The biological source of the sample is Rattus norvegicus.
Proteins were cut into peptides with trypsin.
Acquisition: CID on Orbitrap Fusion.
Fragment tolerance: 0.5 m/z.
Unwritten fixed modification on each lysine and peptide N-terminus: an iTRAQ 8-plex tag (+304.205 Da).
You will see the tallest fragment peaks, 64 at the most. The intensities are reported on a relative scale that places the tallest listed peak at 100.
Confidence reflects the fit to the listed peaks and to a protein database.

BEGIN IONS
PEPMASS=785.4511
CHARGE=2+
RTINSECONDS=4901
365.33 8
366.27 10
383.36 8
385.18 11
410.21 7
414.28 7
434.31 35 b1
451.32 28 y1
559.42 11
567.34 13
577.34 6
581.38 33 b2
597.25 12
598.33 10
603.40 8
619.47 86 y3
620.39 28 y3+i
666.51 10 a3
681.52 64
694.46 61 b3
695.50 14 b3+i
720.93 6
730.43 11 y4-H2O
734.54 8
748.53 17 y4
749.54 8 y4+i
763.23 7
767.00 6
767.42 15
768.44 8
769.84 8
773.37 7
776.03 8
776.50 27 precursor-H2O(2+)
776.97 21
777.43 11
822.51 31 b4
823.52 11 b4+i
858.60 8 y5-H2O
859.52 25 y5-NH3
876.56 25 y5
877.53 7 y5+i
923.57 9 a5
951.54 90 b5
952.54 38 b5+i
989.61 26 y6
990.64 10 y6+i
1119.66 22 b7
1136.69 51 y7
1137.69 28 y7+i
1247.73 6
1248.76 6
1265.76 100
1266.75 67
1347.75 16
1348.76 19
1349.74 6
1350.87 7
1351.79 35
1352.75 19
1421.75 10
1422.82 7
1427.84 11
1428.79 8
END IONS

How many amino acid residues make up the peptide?
The peptide has 8 residues.

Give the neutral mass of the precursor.
The neutral mass is 1568.888 Da, from (m/z − 1.00728) × 2.

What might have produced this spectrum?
{"EFIQEPAK": "99%"}

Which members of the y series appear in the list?
y1, y3, y4, y5, y6 and y7.